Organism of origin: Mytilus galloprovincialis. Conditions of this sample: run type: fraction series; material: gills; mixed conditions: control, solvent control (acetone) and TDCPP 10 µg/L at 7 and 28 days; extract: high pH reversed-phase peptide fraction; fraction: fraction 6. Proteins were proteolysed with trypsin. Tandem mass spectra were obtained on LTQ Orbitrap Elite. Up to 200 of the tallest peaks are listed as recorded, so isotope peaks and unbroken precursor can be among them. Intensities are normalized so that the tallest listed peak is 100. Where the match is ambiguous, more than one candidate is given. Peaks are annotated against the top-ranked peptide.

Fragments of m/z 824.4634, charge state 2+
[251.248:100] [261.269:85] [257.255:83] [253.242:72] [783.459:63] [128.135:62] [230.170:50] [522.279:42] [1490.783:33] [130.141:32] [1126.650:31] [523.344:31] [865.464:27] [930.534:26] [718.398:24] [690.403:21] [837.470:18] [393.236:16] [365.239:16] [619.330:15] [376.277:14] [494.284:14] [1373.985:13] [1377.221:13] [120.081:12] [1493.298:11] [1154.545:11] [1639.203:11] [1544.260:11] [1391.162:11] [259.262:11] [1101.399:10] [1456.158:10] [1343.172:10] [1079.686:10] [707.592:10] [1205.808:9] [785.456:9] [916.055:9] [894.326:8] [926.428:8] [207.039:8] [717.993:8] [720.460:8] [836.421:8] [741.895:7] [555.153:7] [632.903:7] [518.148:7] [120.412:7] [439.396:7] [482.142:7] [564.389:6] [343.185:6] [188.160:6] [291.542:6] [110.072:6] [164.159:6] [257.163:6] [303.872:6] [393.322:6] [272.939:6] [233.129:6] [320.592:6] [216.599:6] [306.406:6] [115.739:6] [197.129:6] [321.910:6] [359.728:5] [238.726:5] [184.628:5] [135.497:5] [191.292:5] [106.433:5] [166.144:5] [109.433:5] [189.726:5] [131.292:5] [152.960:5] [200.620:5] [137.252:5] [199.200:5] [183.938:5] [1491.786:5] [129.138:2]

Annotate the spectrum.
mz,ion
376.28,y1
523.34,y2
783.46,y4
930.53,y5
1126.65,y7
393.24,b1
522.28,b2
619.33,b3
718.40,b4
865.46,b5
365.24,a1
494.28,a2
690.40,a4
837.47,a5
120.08,imm F
230.17,whole tag
128.14,reporter ion
129.14,reporter ion
130.14,reporter ion

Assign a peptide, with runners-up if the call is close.
  [TMT6plex]-YEPVFPYFK[TMT6plex] (prob. 99%)

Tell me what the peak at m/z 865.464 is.
Ion: b5. m/z: 865.464. Corresponds to the first 5 residues (YEPVF), charge 1+.

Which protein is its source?
Isoleucine--tRNA ligase, cytoplasmic (MGAL_10B019699, A0A8B6DZ60), residues 289 to 297.

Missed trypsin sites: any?
None were missed.

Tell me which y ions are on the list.
y1, y2, y4, y5 and y7.